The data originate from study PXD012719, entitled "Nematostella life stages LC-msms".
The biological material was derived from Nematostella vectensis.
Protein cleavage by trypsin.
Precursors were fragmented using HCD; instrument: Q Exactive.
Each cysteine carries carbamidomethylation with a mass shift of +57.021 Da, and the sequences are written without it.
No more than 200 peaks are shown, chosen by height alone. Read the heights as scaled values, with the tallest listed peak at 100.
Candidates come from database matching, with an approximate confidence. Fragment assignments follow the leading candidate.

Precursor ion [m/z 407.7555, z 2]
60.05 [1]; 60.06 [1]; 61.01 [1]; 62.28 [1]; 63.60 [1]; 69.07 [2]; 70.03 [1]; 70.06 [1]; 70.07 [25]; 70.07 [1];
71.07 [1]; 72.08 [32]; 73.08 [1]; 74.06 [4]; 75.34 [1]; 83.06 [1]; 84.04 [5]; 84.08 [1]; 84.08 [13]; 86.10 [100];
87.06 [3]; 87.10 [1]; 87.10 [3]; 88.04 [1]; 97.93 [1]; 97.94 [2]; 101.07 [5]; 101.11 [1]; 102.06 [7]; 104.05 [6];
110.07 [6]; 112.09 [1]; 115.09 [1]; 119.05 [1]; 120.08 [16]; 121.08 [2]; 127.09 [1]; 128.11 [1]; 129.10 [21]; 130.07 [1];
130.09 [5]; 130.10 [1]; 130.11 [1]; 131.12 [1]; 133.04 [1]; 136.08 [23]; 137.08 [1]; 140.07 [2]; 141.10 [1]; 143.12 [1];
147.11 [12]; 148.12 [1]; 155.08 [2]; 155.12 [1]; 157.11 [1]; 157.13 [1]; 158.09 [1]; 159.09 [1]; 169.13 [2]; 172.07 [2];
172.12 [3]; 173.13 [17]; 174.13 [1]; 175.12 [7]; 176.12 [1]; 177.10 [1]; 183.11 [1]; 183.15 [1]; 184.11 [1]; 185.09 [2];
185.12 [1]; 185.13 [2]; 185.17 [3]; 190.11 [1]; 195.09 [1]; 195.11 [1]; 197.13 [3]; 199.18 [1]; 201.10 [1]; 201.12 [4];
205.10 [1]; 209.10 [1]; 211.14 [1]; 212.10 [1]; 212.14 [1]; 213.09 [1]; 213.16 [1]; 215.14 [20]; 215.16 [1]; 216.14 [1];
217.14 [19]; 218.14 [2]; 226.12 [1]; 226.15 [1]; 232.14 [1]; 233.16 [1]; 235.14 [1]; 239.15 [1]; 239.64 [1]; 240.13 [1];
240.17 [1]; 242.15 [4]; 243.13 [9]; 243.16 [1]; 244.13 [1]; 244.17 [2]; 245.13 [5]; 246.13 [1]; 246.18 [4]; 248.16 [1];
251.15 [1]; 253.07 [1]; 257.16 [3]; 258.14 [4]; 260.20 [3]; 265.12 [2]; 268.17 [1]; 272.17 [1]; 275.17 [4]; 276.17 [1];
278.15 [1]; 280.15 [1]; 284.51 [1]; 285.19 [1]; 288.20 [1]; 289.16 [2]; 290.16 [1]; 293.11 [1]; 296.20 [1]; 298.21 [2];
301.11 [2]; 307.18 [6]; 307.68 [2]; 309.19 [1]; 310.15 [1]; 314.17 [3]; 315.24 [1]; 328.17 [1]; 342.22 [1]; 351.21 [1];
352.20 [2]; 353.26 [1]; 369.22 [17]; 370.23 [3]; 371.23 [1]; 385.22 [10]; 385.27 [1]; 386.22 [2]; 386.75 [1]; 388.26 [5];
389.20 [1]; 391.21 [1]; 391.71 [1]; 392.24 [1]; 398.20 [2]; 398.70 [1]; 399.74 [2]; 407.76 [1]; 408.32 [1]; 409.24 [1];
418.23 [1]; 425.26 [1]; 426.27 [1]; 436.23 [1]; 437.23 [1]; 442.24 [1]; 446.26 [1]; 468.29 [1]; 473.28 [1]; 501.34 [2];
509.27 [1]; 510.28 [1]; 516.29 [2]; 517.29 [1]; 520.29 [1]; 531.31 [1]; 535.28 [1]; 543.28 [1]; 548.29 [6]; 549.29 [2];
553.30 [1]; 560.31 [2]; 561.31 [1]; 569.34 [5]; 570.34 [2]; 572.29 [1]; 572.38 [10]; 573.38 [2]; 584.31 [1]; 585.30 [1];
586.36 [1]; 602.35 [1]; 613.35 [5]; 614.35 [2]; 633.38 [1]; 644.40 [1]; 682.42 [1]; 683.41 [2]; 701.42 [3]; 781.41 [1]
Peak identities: 84.04 immonium E-H2O, 84.08 immonium K-NH3, 86.10 immonium L/I, 87.10 immonium L/I 13C, 101.07 immonium Q, 101.11 immonium K, 102.06 immonium E, 129.10 y1-H2O, 130.09 y1-NH3, 147.11 y1, 148.12 y1 13C, 215.14 a2, 216.14 a2 13C, 243.13 b2, 244.13 b2 13C, 257.16 y2-H2O, 258.14 y2-NH3, 275.17 y2, 276.17 y2 13C, 298.21 int. ALL, 314.17 b3, 351.21 y6++, 388.26 y3, 501.34 y4, 572.38 y5, 573.38 y5 13C, 683.41 y6-H2O, 701.42 y6
ID: LEALLQK
Certainty: very high
Could also be: none
Mods: none
Chemical formula: C37H67N9O11
Calculated monoisotopic mass: 813.4960 Da
Error: +0.5 ppm
Protein: Cysteine--tRNA ligase, cytoplasmic (NEMVEDRAFT_v1g159064, A7RID2)
Protein positions: 155-161
Organism: Nematostella vectensis